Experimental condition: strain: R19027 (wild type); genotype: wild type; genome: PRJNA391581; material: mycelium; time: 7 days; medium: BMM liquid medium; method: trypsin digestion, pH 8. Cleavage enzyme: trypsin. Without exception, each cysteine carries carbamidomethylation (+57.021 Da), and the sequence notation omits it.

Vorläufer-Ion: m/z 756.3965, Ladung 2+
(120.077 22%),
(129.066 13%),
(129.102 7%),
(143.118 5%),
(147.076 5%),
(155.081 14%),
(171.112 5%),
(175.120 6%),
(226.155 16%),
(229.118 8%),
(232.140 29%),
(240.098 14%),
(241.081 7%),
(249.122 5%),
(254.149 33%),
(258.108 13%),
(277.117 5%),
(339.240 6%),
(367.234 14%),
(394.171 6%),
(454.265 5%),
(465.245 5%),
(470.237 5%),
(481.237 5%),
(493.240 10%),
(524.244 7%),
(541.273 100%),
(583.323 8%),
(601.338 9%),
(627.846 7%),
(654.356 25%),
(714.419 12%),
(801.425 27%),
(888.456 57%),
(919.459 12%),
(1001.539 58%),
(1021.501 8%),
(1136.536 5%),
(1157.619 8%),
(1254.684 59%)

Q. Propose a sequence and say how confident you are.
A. EQPGVLSFIPPDGR (0.99)

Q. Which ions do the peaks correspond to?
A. 175.120 (y1+), 232.140 (y2+), 541.273 (y5+), 654.356 (y6+), 801.425 (y7+), 888.456 (y8+), 1001.539 (y9+), 1254.684 (y12+), 627.846 (y12++), 258.108 (b2+), 524.244 (y5-NH3+), 240.098 (b2-H2O+), 241.081 (b2-NH3+), 394.171 (b4-H2O+), 493.240 (b5-H2O+), 155.081 (int(PG)), 254.149 (int(PGV)), 367.234 (int(PGVL)), 454.265 (int(PGVLS)), 601.338 (int(PGVLSF))

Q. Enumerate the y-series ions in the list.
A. y1, y2, y5, y6, y7, y8, y9 and y12.

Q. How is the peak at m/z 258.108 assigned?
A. Ion b2+ is the peak at m/z 258.108: the first 2 residues (EQ), charge 1+.

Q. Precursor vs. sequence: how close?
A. +0.3 ppm, based on a calculated m/z of 756.3963.

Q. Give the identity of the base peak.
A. The m/z 541.273 peak is y5+, meaning the last 5 residues (PPDGR), charge 1+.